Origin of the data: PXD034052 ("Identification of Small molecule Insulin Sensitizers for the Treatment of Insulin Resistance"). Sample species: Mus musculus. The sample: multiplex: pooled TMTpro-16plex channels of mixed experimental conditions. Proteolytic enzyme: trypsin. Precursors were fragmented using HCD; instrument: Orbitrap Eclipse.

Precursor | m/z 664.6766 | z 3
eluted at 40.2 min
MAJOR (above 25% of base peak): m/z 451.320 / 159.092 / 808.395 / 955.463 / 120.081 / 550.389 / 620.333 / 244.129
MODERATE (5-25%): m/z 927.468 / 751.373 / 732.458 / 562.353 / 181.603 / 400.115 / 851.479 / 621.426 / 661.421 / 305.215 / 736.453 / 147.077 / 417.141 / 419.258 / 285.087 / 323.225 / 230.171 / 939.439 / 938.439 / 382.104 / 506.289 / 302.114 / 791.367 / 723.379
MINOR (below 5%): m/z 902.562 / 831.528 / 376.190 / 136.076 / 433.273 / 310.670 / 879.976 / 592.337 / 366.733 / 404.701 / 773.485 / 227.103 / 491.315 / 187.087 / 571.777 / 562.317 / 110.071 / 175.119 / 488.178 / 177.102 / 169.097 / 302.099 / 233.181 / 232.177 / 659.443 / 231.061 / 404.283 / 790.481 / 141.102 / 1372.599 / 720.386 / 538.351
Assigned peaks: y1 = 451.32 | imm W = 159.09 | b5 = 808.40 | b6 = 955.46 | imm F = 120.08 | y2 = 550.39 | b3 = 620.33 | a6 = 927.47 | b4 = 751.37 | y5 = 851.48 | y3 = 621.43 | tag ion = 305.22 | y4 = 736.45 | int(WDD) = 417.14 | b1 = 419.26 | b6-NH3 iso1 = 939.44 | b6-NH3 = 938.44 | b2 = 506.29 | int(WD) = 302.11 | b5-NH3 = 791.37 | a4 = 723.38 | a3 = 592.34 | int(WDDA) = 488.18 | int(DDA) = 302.10 | int(DD) = 231.06
Suggested sequence: [+304.2071]-NSNMGFWDDAVK[+304.2071] - high, 99%
PTMs: a TMTpro tag on the N-terminus and a TMTpro tag on K12
Monoisotopic mass: 1991.0068 Da
Intensity explained: 69%
Bond coverage: 11 of 11
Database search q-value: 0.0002
Order taken from the database: none